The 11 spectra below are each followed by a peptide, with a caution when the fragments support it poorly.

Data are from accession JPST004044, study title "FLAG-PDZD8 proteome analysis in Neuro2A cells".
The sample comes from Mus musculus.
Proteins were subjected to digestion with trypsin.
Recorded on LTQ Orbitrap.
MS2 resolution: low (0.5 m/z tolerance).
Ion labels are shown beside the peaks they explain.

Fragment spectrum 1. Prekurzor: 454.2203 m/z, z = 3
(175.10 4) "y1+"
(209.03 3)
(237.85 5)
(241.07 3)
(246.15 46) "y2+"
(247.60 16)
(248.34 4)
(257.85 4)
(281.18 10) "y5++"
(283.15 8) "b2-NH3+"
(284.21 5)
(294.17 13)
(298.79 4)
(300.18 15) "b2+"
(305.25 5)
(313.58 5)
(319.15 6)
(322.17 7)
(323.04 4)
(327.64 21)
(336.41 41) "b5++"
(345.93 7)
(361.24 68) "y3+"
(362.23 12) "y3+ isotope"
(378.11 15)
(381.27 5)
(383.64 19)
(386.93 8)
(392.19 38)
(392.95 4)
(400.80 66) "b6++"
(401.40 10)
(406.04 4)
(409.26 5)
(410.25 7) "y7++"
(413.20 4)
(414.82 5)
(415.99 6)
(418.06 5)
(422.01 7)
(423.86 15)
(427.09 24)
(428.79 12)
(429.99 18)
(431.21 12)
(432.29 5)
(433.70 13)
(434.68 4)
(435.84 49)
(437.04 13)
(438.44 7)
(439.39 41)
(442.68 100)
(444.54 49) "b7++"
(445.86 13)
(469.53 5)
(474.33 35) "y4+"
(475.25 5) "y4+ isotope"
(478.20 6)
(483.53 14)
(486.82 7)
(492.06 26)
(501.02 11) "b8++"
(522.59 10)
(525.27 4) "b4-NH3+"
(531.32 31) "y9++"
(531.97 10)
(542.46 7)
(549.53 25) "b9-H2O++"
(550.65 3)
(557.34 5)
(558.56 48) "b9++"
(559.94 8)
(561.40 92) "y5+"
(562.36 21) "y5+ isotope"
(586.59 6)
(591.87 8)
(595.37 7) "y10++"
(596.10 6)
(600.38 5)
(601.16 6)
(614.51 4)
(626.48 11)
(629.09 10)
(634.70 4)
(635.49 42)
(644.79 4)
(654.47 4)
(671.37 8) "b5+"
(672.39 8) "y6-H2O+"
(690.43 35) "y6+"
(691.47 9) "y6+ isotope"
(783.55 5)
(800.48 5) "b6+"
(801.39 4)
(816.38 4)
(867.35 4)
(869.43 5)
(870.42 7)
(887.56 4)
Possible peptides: {"[+57.0215]-NKNQEESIDAR": 0.45, "NK[+57.0215]NQEESIDAR": 0.20, "none of these": 0.35}
Same sequence; the site is what is uncertain.
Precursor neutral mass: 1359.639 Da

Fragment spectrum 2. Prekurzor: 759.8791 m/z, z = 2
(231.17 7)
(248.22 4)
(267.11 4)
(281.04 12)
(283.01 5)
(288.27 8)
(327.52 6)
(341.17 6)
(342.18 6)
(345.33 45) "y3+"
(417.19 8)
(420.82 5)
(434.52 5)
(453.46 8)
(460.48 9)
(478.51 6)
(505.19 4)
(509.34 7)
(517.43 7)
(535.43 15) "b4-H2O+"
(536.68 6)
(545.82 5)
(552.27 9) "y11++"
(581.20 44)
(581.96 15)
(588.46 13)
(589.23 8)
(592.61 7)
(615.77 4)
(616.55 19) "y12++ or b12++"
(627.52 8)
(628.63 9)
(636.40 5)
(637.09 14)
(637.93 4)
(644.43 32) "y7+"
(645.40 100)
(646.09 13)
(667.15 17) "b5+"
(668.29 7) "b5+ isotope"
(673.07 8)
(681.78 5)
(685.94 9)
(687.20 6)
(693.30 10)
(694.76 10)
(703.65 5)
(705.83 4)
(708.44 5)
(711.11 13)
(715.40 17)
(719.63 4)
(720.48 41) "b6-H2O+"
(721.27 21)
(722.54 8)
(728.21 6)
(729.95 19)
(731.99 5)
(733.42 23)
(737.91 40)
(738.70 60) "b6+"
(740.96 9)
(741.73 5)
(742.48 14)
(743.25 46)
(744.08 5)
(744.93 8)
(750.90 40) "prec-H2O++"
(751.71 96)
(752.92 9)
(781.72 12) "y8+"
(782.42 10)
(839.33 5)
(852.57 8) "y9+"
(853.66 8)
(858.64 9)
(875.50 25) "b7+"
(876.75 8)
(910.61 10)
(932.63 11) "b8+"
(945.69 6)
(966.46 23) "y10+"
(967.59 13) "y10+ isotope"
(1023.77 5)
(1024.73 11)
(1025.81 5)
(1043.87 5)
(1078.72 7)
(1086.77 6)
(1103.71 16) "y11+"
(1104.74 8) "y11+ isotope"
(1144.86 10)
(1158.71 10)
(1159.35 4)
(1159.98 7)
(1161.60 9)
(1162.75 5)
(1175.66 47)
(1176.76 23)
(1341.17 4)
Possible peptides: {"[+57.0215]-TEKHNAHGAGNGLR": 0.40, "TE[+57.0215]KHNAHGAGNGLR": 0.20, "TEK[+57.0215]HNAHGAGNGLR": 0.05, "none of these": 0.35}
Same sequence; the site is what is uncertain.
Precursor neutral mass: 1517.744 Da

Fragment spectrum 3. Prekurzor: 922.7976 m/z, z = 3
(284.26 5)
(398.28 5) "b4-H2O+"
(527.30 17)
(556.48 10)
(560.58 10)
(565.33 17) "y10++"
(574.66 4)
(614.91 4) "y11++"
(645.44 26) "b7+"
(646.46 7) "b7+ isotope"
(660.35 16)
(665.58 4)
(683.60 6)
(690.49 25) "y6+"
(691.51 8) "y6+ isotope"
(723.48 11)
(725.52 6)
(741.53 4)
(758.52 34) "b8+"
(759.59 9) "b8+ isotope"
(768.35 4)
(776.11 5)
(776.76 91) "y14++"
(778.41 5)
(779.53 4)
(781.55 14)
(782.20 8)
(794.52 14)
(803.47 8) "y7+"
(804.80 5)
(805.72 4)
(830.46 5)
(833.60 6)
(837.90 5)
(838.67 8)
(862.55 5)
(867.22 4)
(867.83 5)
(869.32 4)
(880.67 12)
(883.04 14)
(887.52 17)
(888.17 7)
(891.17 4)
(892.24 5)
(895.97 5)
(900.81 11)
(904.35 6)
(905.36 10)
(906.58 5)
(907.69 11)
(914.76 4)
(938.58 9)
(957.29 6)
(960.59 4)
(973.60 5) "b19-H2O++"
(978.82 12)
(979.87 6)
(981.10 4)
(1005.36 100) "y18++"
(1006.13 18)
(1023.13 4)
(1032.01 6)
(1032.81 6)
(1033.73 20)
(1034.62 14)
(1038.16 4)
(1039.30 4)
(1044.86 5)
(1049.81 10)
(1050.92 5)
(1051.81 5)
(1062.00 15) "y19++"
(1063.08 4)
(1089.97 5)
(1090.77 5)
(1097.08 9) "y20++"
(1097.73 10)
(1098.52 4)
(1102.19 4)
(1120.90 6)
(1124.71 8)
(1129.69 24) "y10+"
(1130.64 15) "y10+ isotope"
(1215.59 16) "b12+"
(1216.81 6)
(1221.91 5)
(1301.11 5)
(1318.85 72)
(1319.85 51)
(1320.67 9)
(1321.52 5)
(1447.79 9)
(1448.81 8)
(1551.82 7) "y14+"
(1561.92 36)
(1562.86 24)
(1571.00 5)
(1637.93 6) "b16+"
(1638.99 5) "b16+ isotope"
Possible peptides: {"[+57.0215]-VASTSAALPSC[+57.0215]LPPEVPTQLPGQNM[+15.9949]K": 0.20, "[+57.0215]-VASTSAALPSC[+57.0215]LPPEVPTQLP[+15.9949]GQNMK": 0.15, "none of these": 0.65}
Same sequence; the site is what is uncertain.
Precursor neutral mass: 2765.371 Da

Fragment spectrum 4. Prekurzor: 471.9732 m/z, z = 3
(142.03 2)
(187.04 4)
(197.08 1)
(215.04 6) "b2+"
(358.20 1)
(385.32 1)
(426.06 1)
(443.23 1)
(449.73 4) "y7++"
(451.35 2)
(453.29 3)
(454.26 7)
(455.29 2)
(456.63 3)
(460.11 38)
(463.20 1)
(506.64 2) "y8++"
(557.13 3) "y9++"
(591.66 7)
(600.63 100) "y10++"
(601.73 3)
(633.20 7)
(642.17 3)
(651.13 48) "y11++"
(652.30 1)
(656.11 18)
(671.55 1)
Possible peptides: {"ITSTLQVLK[+57.0215]LIK": 0.65, "ITSTLQVLKLIK[+57.0215]": 0.05, "none of these": 0.30}
Same sequence; the site is what is uncertain.
Precursor neutral mass: 1412.898 Da

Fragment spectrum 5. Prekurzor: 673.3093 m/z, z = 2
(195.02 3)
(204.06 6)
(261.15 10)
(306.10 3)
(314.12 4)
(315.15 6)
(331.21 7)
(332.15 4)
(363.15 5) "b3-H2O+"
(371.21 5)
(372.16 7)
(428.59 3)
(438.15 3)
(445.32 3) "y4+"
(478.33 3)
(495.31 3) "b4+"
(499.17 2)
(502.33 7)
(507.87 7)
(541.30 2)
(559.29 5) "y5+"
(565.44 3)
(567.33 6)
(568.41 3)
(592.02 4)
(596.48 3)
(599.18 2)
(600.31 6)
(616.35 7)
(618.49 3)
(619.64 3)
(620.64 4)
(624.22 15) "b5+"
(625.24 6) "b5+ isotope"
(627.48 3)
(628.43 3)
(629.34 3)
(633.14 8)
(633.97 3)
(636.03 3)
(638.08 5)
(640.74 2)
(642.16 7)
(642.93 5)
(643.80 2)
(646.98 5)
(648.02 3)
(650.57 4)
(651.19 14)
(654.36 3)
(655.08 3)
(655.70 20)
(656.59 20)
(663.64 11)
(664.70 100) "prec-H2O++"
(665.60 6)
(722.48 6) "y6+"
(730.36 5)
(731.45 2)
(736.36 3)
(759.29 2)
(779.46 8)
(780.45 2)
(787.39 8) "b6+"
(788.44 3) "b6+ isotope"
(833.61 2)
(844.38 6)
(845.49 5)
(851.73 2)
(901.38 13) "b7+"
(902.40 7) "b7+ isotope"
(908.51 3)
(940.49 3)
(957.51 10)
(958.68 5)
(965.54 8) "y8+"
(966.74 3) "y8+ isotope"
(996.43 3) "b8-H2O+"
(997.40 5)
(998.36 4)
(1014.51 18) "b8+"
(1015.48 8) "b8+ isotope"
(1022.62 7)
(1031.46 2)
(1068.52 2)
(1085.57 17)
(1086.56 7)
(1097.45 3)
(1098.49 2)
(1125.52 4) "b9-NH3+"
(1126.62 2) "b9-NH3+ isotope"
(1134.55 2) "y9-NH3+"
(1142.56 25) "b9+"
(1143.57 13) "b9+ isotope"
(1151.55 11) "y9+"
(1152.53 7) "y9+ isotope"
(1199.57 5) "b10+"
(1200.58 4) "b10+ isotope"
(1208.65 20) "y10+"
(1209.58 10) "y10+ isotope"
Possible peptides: {"HGE[+57.0215]NEYNLQGK": 0.25, "HGENE[+57.0215]YNLQGK": 0.25, "[+57.0215]-HGENEYNLQGK": 0.15, "H[+57.0215]GENEYNLQGK": 0.10, "none of these": 0.25}
Same sequence; the site is what is uncertain.
Precursor neutral mass: 1344.604 Da

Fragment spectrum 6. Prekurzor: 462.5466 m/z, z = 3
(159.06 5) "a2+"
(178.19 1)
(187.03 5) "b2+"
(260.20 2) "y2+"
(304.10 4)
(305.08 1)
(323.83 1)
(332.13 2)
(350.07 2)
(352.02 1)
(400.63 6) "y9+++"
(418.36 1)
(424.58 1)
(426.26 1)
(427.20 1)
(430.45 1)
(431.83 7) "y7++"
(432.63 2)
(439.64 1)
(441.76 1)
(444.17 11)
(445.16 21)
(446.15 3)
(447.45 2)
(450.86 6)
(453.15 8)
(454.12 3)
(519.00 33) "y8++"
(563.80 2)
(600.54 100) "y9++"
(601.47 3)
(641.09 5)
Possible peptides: {"DAYC[+71.0371]SEEKELK": 0.70, "none of these": 0.30}
Precursor neutral mass: 1384.618 Da

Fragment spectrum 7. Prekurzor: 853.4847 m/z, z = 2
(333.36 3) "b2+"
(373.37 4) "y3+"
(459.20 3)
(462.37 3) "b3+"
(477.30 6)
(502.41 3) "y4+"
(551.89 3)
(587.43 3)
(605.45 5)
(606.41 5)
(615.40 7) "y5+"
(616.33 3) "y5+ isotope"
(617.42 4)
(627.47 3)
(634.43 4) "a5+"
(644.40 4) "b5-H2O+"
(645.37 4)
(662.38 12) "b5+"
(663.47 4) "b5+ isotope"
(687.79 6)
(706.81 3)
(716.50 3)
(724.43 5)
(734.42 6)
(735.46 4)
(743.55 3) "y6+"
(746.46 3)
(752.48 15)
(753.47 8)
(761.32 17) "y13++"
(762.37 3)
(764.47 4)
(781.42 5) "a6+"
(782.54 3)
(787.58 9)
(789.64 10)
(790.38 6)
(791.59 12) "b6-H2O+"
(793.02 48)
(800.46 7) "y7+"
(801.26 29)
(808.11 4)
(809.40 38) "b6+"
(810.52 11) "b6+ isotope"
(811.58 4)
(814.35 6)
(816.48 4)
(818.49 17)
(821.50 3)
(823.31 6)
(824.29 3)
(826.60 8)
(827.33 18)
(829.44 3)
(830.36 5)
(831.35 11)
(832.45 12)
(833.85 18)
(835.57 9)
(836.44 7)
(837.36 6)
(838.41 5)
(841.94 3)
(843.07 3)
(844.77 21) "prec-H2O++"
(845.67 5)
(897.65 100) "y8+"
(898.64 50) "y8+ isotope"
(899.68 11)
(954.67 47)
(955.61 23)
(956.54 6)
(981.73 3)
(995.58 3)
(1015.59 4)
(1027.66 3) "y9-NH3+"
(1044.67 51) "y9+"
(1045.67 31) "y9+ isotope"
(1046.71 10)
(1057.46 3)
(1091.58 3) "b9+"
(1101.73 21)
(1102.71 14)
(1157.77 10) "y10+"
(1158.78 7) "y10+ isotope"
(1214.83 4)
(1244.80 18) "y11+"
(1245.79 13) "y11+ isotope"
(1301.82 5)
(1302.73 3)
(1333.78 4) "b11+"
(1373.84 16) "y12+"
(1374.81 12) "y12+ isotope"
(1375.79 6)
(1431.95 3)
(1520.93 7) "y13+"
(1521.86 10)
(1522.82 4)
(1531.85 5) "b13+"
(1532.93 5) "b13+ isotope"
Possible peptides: {"[+57.0215]-KFESLFPGKLEVVR": 0.50, "K[+57.0215]FESLFPGKLEVVR": 0.40, "none of these": 0.10}
Same sequence; the site is what is uncertain.
Precursor neutral mass: 1704.955 Da

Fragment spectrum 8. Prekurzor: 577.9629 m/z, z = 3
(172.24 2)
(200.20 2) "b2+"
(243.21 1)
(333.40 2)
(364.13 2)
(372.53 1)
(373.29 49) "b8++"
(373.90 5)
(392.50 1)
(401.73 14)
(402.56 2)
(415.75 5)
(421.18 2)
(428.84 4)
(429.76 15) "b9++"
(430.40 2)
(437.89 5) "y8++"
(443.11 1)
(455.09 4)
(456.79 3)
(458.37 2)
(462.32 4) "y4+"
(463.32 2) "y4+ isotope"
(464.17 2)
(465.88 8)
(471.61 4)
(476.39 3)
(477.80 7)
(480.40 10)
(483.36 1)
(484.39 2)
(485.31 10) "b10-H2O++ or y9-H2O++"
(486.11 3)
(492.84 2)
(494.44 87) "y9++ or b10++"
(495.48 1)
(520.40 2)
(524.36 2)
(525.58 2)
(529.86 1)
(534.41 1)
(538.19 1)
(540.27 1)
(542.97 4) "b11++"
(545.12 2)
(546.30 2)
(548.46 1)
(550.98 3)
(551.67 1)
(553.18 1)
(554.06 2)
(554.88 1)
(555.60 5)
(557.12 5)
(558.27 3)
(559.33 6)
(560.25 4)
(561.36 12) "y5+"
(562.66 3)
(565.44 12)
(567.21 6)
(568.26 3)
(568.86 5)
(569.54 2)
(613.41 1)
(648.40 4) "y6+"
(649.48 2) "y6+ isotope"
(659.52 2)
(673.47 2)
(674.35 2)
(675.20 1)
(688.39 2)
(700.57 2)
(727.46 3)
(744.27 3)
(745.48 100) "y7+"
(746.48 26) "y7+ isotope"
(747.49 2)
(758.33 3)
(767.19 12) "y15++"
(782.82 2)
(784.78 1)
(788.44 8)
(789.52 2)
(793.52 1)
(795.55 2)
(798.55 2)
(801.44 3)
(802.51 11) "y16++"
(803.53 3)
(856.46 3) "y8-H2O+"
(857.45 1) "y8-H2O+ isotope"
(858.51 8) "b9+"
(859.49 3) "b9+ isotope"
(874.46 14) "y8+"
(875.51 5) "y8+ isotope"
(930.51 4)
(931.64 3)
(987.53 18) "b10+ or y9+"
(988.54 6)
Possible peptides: {"[+57.0215]-AADKSGSALEPSVESVK": 0.70, "none of these": 0.30}
Precursor neutral mass: 1730.867 Da

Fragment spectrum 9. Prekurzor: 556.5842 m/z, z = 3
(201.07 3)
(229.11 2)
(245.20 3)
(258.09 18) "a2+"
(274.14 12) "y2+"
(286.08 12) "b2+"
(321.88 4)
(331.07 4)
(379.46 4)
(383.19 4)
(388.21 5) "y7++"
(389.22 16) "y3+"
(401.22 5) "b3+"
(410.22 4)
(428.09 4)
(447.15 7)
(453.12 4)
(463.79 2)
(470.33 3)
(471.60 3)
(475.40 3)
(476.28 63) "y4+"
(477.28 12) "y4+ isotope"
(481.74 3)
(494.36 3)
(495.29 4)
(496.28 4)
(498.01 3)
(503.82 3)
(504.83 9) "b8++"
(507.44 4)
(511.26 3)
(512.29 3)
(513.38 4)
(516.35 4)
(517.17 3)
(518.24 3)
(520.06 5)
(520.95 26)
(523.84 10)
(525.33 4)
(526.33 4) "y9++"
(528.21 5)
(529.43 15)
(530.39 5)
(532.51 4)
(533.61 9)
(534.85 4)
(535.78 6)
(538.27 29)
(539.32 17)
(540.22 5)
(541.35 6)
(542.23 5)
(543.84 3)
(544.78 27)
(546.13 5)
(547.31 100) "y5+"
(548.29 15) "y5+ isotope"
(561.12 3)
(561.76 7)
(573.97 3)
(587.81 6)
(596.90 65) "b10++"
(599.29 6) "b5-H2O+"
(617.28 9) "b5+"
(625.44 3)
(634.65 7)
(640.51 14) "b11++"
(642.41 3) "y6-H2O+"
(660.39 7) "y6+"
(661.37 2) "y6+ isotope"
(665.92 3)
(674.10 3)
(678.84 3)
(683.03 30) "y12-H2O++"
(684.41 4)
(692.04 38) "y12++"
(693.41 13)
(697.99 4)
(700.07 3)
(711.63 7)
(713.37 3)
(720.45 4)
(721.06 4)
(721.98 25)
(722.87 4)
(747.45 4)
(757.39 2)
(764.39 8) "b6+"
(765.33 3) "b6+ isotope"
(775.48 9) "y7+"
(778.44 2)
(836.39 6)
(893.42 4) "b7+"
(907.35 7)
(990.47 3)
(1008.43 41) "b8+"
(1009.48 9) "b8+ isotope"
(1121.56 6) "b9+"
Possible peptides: {"[+57.0215]-DLDSEFEDLASDVR": 0.50, "D[+57.0215]LDSEFEDLASDVR": 0.15, "DLD[+57.0215]SEFEDLASDVR": 0.05, "none of these": 0.30}
Same sequence; the site is what is uncertain.
Precursor neutral mass: 1666.731 Da

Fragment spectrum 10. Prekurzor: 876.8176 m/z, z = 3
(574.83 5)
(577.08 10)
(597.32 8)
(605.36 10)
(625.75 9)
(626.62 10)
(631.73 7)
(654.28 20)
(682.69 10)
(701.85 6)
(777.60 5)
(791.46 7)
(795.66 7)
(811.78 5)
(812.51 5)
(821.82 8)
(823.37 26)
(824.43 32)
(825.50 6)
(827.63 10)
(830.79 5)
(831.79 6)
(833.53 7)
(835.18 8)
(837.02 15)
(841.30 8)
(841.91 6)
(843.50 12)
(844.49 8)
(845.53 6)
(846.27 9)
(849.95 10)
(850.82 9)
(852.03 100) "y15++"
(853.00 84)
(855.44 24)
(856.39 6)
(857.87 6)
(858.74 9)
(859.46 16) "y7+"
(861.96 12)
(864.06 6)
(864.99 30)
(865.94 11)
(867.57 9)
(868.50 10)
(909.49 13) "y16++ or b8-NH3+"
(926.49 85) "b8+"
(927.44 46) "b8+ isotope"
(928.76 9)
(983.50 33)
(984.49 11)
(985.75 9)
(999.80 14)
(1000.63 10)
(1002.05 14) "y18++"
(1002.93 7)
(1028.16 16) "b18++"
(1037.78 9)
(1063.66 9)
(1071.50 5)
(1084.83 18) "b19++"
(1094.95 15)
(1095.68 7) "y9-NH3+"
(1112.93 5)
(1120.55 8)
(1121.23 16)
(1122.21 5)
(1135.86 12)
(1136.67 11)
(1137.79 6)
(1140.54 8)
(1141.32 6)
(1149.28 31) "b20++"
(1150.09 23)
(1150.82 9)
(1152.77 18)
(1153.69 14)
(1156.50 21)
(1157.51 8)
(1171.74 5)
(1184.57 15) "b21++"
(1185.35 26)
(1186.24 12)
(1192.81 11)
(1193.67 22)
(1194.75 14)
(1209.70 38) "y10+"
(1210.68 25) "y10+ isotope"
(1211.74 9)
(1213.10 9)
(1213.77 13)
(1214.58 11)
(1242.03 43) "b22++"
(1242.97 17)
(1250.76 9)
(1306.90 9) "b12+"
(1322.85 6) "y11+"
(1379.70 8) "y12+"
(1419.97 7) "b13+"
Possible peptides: {"NLRLEGQDPLLGLPPRVE[+57.0215]IEANK": 0.60, "NLRLEGQDPLLGLPPRVEIE[+57.0215]ANK": 0.10, "none of these": 0.30}
Same sequence; the site is what is uncertain.
Precursor neutral mass: 2627.431 Da

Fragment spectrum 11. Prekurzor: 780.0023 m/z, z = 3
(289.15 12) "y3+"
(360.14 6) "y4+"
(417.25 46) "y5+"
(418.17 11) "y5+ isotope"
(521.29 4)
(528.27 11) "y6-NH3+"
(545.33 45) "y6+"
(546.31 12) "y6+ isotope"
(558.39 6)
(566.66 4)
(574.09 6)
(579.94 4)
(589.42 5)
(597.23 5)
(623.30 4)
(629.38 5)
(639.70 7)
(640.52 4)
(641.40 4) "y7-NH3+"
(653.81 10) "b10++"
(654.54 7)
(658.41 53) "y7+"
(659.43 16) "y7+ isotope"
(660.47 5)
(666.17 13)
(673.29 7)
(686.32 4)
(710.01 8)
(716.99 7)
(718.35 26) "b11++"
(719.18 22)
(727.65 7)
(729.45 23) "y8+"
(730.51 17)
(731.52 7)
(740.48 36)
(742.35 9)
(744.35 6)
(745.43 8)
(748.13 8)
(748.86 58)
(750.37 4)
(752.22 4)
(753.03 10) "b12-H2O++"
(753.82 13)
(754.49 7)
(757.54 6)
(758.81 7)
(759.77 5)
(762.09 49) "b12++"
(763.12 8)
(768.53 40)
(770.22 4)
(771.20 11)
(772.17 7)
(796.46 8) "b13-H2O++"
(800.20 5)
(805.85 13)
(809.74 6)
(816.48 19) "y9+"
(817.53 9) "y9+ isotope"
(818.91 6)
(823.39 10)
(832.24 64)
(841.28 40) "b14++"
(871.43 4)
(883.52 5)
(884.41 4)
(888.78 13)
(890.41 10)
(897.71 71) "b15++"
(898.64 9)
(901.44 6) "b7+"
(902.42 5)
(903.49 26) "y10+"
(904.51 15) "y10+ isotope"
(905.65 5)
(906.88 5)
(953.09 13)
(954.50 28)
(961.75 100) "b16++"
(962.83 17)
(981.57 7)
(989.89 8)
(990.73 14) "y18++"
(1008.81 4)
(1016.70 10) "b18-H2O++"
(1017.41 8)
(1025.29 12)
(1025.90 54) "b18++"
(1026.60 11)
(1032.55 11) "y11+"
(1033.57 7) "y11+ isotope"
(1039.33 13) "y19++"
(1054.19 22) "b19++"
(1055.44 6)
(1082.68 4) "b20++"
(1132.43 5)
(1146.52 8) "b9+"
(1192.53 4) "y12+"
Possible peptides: {"M[+15.9949]NPRQEEC[+71.0371]AC[+57.0215]ESSALQGAGGR": 0.70, "none of these": 0.30}
Precursor neutral mass: 2336.985 Da